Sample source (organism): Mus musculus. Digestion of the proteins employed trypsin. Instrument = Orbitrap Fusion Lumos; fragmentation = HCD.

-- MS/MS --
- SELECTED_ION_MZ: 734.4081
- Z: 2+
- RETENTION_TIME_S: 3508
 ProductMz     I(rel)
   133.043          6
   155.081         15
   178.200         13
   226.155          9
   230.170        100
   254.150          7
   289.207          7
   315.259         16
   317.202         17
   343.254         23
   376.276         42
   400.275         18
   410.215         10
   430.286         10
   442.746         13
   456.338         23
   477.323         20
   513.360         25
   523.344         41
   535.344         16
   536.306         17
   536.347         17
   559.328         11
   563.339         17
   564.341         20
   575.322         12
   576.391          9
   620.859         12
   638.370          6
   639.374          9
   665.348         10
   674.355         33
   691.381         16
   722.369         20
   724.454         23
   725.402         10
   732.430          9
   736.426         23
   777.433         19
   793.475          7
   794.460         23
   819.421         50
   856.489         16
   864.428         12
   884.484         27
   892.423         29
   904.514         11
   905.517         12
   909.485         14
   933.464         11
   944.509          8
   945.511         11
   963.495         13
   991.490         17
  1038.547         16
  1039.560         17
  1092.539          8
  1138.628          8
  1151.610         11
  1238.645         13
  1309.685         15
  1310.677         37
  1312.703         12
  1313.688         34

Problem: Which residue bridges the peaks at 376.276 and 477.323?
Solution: The difference is 101.047, which corresponds to threonine (T), residue mass 101.048.

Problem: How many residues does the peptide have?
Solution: Length: 8 residues.

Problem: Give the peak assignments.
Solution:
230.170 → whole tag
289.207 → a1+
317.202 → b1+
376.276 → y1+
430.286 → b2+
477.323 → y2+
559.328 → b3+
576.391 → y3+
674.355 → b4+
725.402 → precursor-H2O++
777.433 → y4-NH3+
794.460 → y4+
864.428 → a5+
892.423 → b5+
909.485 → y5+
963.495 → a6+
991.490 → b6+
1092.539 → b7+
1151.610 → y7+

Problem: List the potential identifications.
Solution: (+229.16)-SLEDW(+31.99)VTK(+229.16)
Conf.: very likely

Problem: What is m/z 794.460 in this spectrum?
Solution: What appears at m/z 794.460 is y4+, namely the last 4 residues (WVTK), charge 1+.

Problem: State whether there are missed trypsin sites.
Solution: Count: 0.

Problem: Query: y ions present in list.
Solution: y1, y2, y3, y4, y5 and y7.